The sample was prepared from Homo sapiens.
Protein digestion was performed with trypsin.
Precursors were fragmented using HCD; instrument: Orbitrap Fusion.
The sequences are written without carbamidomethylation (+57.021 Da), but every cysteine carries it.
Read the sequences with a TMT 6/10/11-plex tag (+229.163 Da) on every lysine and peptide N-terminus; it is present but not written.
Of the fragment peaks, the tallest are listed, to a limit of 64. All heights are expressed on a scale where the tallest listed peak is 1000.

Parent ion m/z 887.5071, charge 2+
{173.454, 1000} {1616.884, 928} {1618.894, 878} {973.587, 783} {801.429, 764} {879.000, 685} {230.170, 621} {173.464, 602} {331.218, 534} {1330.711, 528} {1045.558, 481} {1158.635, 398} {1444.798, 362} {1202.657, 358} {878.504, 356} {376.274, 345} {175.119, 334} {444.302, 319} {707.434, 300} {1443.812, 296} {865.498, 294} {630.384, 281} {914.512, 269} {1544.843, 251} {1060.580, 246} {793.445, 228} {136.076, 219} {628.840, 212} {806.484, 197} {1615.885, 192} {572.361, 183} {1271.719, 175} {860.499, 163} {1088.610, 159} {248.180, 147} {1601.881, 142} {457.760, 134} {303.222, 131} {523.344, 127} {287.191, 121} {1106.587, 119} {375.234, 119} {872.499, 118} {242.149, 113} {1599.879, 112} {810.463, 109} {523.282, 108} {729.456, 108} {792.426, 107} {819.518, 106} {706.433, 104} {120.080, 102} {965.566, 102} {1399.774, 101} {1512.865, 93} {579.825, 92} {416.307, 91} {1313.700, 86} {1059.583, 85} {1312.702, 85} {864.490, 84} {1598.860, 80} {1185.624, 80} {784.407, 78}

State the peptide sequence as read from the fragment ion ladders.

Neutral precursor mass: 1773.000 Da, from m/z 887.5071 at charge 2+.

y ions read from the C-terminal end; the starting point is water plus a proton (19.018):
y1 175.119: +156.101 = R
y3 375.234: +200.115 = a gap, perhaps L/I + S, or T + V
y? 729.456: +354.222 = a gap, left open
y? 860.499: +131.043 = M
y? 973.587: +113.088 = L/I
y? 1088.610: +115.023 = D
y? 1202.657: +114.047 = N
y? 1330.711: +128.054 = Q
y? 1443.812: +113.101 = L/I
What remains between the final y ion and the whole peptide (MH+)? 330.19 = T with the terminal +229.16

From a start of one proton (1.007), the b ions read from the N-terminal end:
b1 331.218: +330.211 = T with the terminal +229.16
b2 444.302: +113.084 = L/I
b3 572.361: +128.059 = Q
b5 801.429: +229.068 = a gap, perhaps D + N
b6 914.512: +113.083 = L/I
b7 1045.558: +131.046 = M
b8 1158.635: +113.077 = L/I
b9 1271.719: +113.084 = L/I
b10 1399.774: +128.055 = Q
b11 1512.865: +113.091 = L/I
b12 1599.879: +87.014 = S
Interval from the last b ion to the full peptide (MH+ less H2O): 156.12 = R

Record: peptide TIQNDIMLLQLSR, matched; mass 1773.002 Da, calculated. The mass differences alone cannot distinguish L from I.

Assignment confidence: near certain
Assignments: 175.119 (y1), 230.170 (cleaved tag), 242.149 (internal IQ), 303.222 (a1), 331.218 (b1), 375.234 (y3), 416.307 (a2), 444.302 (b2), 572.361 (b3), 729.456 (y6), 784.407 (b5-NH3), 801.429 (b5), 860.499 (y7), 878.504 (precursor-H2O^2+), 879.000 (precursor-NH3^2+), 914.512 (b6), 973.587 (y8), 1045.558 (b7), 1088.610 (y9), 1158.635 (b8), 1185.624 (y10-NH3), 1202.657 (y10), 1271.719 (b9), 1312.702 (y11-H2O), 1313.700 (y11-NH3), 1330.711 (y11), 1399.774 (b10), 1443.812 (y12), 1512.865 (b11), 1599.879 (b12)